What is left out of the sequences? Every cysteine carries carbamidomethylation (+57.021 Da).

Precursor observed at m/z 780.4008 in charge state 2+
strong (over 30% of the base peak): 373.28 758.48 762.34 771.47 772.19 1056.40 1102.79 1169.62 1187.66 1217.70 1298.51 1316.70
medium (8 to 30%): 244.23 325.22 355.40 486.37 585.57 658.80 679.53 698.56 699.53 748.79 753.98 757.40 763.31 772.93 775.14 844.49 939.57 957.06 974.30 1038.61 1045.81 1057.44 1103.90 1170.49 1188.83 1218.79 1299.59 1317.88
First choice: ENVDGPYSLVLEPK
Match confidence: 99%
Formula: C70H110N16O24
Intensity explained: 50%
Cleavages seen: 7 of 13
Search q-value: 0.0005
Fragment annotation: precursor-H2O 2+ at 771.47, y12 or b12 at 1316.70, y10 at 1102.79, y11 at 1217.70, y3 at 373.28, b11-H2O at 1169.62, b11 at 1187.66, y2 or b2 at 244.23, y6 at 698.56, b11-H2O iso1 at 1170.49, y5 at 585.57, y4 at 486.37, b7-H2O at 757.40, y9 at 1045.81, b3-H2O at 325.22, y10 iso1 at 1103.90, y11 iso1 at 1218.79, b8-H2O at 844.49, y6 iso1 at 699.53, b11 iso1 at 1188.83

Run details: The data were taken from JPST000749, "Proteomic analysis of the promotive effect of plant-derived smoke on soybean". Conditions of this sample: organism: Glycine max (soybean). Proteins were proteolysed with trypsin. The instrument was LTQ Orbitrap. Fragment tolerance: 0.5 m/z.